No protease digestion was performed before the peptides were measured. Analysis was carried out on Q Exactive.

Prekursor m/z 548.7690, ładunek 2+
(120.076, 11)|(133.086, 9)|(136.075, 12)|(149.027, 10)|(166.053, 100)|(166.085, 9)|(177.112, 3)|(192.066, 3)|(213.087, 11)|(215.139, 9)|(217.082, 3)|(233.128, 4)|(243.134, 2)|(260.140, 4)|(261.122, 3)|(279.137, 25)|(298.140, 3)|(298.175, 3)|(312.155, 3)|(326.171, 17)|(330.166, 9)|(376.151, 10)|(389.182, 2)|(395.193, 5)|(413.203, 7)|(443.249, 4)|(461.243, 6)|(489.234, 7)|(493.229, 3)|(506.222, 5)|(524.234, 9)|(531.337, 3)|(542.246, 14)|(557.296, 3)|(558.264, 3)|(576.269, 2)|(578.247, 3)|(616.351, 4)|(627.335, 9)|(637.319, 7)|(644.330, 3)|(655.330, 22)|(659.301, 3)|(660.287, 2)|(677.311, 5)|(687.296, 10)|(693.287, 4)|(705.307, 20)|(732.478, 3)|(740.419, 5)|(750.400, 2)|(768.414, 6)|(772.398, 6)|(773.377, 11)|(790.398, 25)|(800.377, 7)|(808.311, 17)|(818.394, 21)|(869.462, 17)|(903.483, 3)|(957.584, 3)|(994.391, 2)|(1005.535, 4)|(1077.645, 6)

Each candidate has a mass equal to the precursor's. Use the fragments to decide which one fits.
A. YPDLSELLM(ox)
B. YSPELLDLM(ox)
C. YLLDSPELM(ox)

(A)
Matched b and y ions: 8 for A, 3 for B and 3 for C.

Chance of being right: 99%
Matched peaks: 136.08 imm. Y, 166.05 y1, 215.14 y2-CH4SO, 233.13 a2, 261.12 b2, 279.14 y2, 312.16 int(LSE-H2O), 326.17 int(PDL), 330.17 int(LSE), 376.15 b3, 413.20 int(PDLS), 443.25 int(LSEL), 461.24 a4, 489.23 b4, 542.25 int(PDLSE), 576.27 b5, 655.33 int(PDLSEL), 677.31 a6, 687.30 b6-H2O, 705.31 b6, 790.40 a7, 800.38 b7-H2O, 818.39 b7, 869.46 y8-CH4SO